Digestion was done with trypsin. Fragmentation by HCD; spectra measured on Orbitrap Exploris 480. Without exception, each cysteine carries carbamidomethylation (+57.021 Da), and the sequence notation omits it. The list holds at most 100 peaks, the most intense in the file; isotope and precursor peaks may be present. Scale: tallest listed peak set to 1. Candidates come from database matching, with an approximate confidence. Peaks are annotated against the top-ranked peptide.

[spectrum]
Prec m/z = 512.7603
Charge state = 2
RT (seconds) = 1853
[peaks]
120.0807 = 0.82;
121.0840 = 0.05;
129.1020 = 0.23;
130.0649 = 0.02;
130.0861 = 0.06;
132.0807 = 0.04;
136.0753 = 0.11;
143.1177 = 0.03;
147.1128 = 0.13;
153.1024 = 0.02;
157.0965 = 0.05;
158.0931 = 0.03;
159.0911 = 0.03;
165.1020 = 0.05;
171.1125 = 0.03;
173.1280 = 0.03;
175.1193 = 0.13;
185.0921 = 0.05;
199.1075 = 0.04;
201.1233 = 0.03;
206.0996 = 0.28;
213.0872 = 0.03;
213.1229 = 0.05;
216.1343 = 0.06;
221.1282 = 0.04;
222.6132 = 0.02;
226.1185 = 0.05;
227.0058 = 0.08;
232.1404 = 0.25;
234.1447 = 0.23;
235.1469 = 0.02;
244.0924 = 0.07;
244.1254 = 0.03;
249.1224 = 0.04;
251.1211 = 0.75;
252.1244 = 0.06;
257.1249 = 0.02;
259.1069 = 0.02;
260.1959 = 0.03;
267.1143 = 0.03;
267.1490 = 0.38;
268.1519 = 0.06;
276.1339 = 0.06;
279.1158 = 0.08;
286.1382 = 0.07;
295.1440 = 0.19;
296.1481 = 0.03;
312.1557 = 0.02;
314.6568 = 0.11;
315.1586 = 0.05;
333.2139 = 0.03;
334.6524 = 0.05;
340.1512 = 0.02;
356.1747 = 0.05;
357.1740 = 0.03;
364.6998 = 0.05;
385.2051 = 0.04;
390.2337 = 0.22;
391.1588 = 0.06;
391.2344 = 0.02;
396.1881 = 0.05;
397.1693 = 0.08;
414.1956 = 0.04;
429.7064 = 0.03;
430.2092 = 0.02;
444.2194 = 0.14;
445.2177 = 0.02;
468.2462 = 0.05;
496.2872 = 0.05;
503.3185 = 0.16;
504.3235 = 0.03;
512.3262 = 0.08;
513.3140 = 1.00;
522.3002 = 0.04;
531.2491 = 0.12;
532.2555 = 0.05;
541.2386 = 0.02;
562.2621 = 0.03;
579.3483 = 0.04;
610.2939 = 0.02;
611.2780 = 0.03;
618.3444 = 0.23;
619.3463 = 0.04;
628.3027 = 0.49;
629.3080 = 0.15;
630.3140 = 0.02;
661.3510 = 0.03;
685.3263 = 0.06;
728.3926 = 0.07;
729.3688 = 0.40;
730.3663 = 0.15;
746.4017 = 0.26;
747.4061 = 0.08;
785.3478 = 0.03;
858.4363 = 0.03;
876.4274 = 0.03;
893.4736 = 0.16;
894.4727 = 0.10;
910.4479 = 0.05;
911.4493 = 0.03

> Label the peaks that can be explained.
147.1128 is y1, 234.1447 is y2, 333.2139 is y3, 390.2337 is y4, 503.3185 is y5, 618.3444 is y6, 746.4017 is y7, 893.4736 is y8, 279.1158 is b2, 129.1020 is y1-H2O, 130.0861 is y1-NH3, 216.1343 is y2-H2O, 728.3926 is y7-H2O, 364.6998 is y7-H2O^2+, 251.1211 is a2, 143.1177 is int(IG-CO), 157.0965 is int(GV), 171.1125 is int(IG), 244.0924 is int(QD), 276.1339 is int(FQ), 286.1382 is int(DIG), 357.1740 is int(QDI), 385.2051 is int(DIGV), 391.1588 is int(FQD), 414.1956 is int(QDIG), 120.0807 is F immonium, 121.0840 is F immonium M+1, 235.1469 is y2 M+1, 252.1244 is a2 M+1, 391.2344 is y4 M+1, 504.3235 is y5 M+1, 619.3463 is y6 M+1, 747.4061 is y7 M+1, 894.4727 is y8 M+1

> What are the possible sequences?
MFQDIGVSK (confidence 0.99)
Probable co-eluting peptide: FFTPSPDGR, 2+, precursor 512.25. Ions: 175.1193 is y1, 232.1404 is y2, 295.1440 is b2, 396.1881 is b3, 444.2194 is y4, 531.2491 is y5, 628.3027 is y6